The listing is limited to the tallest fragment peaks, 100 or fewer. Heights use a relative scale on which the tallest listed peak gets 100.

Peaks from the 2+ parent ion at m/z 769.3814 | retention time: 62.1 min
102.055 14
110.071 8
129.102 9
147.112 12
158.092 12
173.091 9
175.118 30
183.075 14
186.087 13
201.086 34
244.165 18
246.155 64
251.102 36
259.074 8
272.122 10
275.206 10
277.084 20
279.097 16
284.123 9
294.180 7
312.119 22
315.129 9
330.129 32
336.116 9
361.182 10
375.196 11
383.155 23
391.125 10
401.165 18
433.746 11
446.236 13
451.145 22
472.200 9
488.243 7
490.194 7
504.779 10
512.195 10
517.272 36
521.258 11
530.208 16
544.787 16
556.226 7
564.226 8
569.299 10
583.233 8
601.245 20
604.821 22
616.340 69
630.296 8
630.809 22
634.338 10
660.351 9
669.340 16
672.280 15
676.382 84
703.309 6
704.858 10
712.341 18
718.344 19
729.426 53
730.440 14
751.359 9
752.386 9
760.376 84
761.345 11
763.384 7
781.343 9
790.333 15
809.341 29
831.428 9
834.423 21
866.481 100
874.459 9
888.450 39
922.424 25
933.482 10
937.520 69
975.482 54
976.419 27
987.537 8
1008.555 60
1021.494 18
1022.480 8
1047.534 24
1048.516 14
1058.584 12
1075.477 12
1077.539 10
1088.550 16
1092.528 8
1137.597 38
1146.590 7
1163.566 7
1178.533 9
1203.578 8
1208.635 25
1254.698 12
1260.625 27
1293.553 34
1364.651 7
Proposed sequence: EAEAEAAHIVAAAER
Posterior probability: 99%
Modified residues: none; Chemical formula: C64H104N20O24; Theoretical neutral mass: 1536.7532 Da; Precursor mass error: -3.2 ppm; Share of listed intensity explained: 52%; Backbone bonds with an ion: 13 of 14; Stretches of unproven order: A13-E14
Assignments: 175.118 [y1] | 375.196 [y3] | 446.236 [y4] | 517.272 [y5] | 616.340 [y6] | 729.426 [y7] | 866.481 [y8] | 433.746 [y8^2] | 937.520 [y9] | 1008.555 [y10] | 504.779 [y10^2] | 1137.597 [y11] | 569.299 [y11^2] | 1208.635 [y12] | 604.821 [y12^2] | 669.340 [y13^2] | 704.858 [y14^2] | 201.086 [b2] | 330.129 [b3] | 401.165 [b4] | 530.208 [b5] | 601.245 [b6] | 672.280 [b7] | 809.341 [b8] | 922.424 [b9] | 1021.494 [b10] | 1092.528 [b11] | 1163.566 [b12] | 158.092 [y1-17] | 183.075 [b2-18] | 312.119 [b3-18] | 383.155 [b4-18] | 512.195 [b5-18] | 583.233 [b6-18] | 102.055 [a1] | 173.091 [a2] | 781.343 [a8] | 760.376 [precursor-18^2] | 272.122 [int AEA] | 110.071 [Imm-H]
Another precursor seems to contribute: DYGDLSGLNKDDAR/2 at m/z 769.85, with 246.155 [y2] | 279.097 [b2] | 336.116 [b3] | 361.182 [y3] | 451.145 [b4] | 564.226 [b5] | 718.344 [y6] | 831.428 [y7] | 888.450 [y8] | 975.482 [y9] | 1178.533 [b11] | 1293.553 [b12]

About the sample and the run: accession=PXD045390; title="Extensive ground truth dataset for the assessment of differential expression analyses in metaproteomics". For digestion, trypsin was used. Acquired on Orbitrap Exploris 480 with HCD.